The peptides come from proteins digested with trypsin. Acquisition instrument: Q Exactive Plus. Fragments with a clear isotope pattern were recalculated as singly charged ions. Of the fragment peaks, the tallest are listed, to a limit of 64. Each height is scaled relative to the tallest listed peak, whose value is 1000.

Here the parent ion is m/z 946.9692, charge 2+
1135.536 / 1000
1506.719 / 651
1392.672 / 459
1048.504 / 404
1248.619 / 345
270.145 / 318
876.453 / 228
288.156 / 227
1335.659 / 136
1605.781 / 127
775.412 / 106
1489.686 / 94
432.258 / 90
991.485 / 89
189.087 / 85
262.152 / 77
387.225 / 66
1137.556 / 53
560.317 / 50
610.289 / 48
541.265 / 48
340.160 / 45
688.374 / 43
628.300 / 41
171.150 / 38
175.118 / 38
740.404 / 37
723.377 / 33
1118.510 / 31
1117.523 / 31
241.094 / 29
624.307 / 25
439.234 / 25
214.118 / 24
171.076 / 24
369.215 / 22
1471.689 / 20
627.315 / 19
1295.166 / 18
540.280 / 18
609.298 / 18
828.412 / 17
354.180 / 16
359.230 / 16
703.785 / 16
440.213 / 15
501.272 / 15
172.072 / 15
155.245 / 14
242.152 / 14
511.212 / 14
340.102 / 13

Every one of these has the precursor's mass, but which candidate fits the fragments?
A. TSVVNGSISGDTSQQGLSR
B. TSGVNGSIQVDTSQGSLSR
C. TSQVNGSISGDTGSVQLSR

A; TSVVNGSISGDTSQQGLSR.

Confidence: very strong
Fragment matches:
1135.54: y11+
1506.72: y15+
1392.67: y14+
1048.50: y10+
1248.62: y12+
270.15: b3-H2O+
876.45: y8+
288.16: b3+
1335.66: y13+
1605.78: y16+
775.41: y7+
1489.69: y15-NH3+
432.26: y4+
991.49: y9+
189.09: b2+
262.15: y2+
387.23: b4+
560.32: y5+
541.27: b6-NH3+
688.37: y6+
628.30: b7-NH3+
175.12: y1+
740.40: b8-H2O+
1118.51: y11-H2O+ M+1
1117.52: y11-H2O+
214.12: internal VN
171.08: b2-H2O+
369.22: b4-H2O+
627.32: b7-H2O+
540.28: b6-H2O+
828.41: b9-NH3+
359.23: a4+
501.27: b5+
172.07: internal NG